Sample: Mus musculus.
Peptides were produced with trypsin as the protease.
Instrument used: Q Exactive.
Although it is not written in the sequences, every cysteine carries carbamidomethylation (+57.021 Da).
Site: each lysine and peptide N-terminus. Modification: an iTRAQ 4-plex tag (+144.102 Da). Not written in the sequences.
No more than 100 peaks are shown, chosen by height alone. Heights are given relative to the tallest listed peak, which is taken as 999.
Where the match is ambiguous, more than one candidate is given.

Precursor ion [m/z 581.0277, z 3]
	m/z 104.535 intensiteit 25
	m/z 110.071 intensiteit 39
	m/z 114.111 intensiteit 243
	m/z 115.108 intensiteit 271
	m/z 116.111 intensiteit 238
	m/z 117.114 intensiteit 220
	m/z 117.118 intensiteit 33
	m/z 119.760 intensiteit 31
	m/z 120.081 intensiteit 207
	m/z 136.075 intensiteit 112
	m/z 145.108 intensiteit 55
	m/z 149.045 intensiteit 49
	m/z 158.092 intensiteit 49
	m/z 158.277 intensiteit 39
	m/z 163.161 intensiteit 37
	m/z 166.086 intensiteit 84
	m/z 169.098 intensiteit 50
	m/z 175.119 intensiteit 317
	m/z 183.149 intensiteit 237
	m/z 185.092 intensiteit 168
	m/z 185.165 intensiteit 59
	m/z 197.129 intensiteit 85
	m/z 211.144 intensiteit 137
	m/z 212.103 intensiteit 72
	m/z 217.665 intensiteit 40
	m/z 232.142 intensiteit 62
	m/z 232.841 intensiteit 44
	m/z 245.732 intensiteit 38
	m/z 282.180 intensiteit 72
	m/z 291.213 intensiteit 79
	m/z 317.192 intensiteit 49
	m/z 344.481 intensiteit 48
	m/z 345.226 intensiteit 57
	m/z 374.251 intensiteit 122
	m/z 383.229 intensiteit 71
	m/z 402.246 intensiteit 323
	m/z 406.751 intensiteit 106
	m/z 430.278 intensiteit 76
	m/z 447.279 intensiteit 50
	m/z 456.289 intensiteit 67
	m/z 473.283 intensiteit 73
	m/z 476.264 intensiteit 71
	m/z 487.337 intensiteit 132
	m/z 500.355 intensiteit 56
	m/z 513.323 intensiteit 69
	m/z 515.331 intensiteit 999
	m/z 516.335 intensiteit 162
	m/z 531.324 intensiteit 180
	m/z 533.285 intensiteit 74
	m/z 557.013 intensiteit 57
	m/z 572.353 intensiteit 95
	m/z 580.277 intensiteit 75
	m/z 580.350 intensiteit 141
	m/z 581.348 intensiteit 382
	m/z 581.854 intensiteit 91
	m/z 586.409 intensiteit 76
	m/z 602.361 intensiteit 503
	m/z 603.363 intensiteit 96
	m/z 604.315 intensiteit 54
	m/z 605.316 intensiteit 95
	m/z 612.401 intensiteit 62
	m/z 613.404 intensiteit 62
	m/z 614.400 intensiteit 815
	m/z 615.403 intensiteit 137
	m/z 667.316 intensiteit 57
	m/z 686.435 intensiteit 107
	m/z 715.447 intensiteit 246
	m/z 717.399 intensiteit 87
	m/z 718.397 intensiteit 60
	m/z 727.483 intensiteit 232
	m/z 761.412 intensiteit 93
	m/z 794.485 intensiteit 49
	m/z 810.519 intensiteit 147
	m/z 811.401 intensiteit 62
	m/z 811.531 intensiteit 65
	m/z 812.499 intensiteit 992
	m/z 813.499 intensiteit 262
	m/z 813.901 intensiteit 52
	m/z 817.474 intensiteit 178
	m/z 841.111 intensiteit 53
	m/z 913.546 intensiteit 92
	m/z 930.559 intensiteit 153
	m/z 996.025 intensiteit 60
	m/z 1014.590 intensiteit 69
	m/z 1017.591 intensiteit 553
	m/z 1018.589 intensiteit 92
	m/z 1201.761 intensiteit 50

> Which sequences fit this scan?
SGLLVLTTPLATLAAR
Match probability: 99%
Other candidates: n/a

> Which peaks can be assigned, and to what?
515.331 b4, 812.499 y8, 614.400 b5, 602.361 y6, 402.246 b3, 175.119 y1, 115.108 tag reporter, 813.499 y8 13C, 715.447 y7, 114.111 tag reporter, 116.111 tag reporter, 183.149 int(PL-CO), 727.483 b6, 117.114 tag reporter, 531.324 y5, 516.335 b4 13C, 810.519 b7-H2O, 211.144 int(PL), 615.403 b5 13C, 487.337 a4, 374.251 a3, 406.751 y8^2+, 603.363 y6 13C, 913.546 y9, 430.278 y4, 282.180 int(PLA), 383.229 int(TPLA), 1014.590 y10, 232.142 b1, 145.108 intact tag, 447.279 y13^3+, 317.192 y3, 794.485 y8-H2O, 158.092 y1-NH3, 117.118 tag reporter